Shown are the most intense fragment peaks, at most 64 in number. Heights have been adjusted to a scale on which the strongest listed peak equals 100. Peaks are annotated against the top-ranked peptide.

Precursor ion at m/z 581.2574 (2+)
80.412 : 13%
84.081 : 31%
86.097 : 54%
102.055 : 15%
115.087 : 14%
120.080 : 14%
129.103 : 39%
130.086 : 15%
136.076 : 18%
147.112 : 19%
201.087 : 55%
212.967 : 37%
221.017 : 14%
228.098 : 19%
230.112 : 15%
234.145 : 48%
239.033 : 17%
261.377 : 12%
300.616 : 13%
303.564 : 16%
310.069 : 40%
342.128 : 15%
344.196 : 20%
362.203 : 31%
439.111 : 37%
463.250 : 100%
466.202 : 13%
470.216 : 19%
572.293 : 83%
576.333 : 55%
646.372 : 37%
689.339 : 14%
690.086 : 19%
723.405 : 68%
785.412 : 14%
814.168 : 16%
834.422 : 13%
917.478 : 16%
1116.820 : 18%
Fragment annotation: 147.112 y1 +K | 234.145 y2 +S | 362.203 y3 +Q | 463.250 y4 +T | 576.333 y5 +L | 723.405 y6 +F | 239.033 b2 +SC[+47.9847] | 310.069 b3 +A | 439.111 b4 +E | 129.103 y1-H2O | 130.086 y1-NH3 | 344.196 y3-H2O | 201.087 internal-AE | 230.112 internal-TQ | 84.081 immonium K-NH3 | 86.097 immonium L/I | 102.055 immonium E | 120.080 immonium F
Peptide: SC[+47.9847]AEFLTQSK (confidence 0.90)
Modified residues: trioxidation on C2
Elemental formula: C47H76N12O20S
Precursor error: -1.5 ppm
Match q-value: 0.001

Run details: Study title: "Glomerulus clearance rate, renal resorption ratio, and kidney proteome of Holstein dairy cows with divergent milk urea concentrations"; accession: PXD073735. The biological material was derived from Bos taurus. The sample: strain: German Holstein; material: kidney cortex and medulla; medium: total mixed ration, 15% crude protein. The digesting enzyme was trypsin. MS instrument: Q Exactive HF.